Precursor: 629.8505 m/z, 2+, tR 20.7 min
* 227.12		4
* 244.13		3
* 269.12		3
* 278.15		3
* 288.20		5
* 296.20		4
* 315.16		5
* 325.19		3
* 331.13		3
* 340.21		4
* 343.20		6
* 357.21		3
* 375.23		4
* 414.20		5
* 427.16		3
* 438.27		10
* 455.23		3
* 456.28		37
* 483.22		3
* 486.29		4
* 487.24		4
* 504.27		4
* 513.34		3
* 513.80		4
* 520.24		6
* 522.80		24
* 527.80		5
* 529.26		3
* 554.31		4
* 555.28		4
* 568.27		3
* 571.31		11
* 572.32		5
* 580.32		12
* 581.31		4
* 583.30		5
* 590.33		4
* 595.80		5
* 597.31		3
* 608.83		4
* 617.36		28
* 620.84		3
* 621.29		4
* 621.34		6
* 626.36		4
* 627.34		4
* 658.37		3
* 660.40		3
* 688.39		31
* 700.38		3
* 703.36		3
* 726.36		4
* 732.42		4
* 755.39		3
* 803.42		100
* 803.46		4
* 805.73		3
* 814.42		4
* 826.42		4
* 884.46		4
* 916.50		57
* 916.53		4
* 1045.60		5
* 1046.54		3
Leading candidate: VDKLDALESLR (confidence 99%)
Mods: none
Mass error: -5.1 ppm
Intensity explained: 68%
Bonds covered: 9 of 10
Organism: Homo sapiens
Peak labels: 244.13 internal-DK | 288.20 y2 | 325.19 b3-H2O | 343.20 b3 | 357.21 internal-DKL | 375.23 y3 | 438.27 b4-H2O | 456.28 b4 | 504.27 y4 | 513.80 y9-H2O++ | 522.80 y9++ | 571.31 b5 | 580.32 y10++ | 617.36 y5 | 620.84 precursor-H2O++ | 621.34 precursor-NH3++ | 688.39 y6 | 803.42 y7 | 884.46 b8 | 916.50 y8

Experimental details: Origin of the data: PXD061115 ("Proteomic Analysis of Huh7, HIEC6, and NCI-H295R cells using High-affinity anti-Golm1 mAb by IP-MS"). Sample species: Homo sapiens. Experimental condition: strain: NCI-H295R; treatment: control IgG pull-down; extract: immunoprecipitation. The protease used was trypsin. The instrument was Bruker Daltonics timsTOF series.